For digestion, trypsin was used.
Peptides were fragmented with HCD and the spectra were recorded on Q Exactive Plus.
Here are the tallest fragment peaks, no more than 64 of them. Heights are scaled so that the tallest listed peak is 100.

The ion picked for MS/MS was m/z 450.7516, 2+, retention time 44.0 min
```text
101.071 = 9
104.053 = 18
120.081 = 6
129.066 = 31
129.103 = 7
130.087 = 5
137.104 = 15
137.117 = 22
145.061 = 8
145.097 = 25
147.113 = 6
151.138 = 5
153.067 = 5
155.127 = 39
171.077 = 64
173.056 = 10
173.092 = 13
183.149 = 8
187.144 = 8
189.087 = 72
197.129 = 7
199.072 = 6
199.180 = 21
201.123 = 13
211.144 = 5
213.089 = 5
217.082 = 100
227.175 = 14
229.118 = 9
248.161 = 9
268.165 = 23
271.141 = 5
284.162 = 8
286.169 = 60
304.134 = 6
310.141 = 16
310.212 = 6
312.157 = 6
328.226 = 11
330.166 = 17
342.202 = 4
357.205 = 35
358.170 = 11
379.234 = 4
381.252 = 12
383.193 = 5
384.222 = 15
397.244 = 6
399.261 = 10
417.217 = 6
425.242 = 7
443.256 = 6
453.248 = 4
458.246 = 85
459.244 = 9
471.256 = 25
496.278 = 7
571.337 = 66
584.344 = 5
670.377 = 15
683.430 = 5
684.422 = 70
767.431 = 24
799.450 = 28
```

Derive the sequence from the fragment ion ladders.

At charge 2+, a precursor m/z of 450.7516 gives a neutral mass of 899.489 Da.

y ladder from the C-terminus, baseline water + proton = 19.018:
y1 155.127: +136.109 = K(+8.01)
y2 286.169: +131.042 = M
y3 357.205: +71.036 = A
y5 571.337: +214.132 = a gap (could be L/I + T, in either order)
y6 684.422: +113.085 = L/I
y7 799.450: +115.028 = D
Between the last y ion and the whole peptide (MH+): 101.05 = T

Reading the b ions from the N-terminus, with a proton (1.007) as the start:
b2 217.082: +216.075 = a gap (could be C + L/I, or D + T, or E + S, in either order)
b3 330.166: +113.084 = L/I

Reading, N- to C-terminus: TDL{214.132}AMK[+8.0142] (unresolved stretches are given as masses). L is written for L/I.

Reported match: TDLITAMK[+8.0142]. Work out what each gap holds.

The gap of 214.132 is IT, calculated 214.132.
Peptide mass: 899.488 Da (calculated).

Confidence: secure
Assignments:
- M immonium, 104.053
- y1-H2O, 137.117
- int(TA-CO), 145.097
- y1, 155.127
- int(TA), 173.092
- a2, 189.087
- b2-H2O, 199.072
- int(LI-CO), 199.180
- int(DL-CO), 201.123
- b2, 217.082
- int(LI), 227.175
- int(DL), 229.118
- y2, 286.169
- int(TAM), 304.134
- int(LIT-H2O), 310.212
- b3-H2O, 312.157
- int(LIT), 328.226
- b3, 330.166
- int(DLI), 342.202
- y3, 357.205
- int(LITA), 399.261
- int(ITAM), 417.217
- b4-H2O, 425.242
- y5, 571.337
- y6, 684.422
- y7, 799.450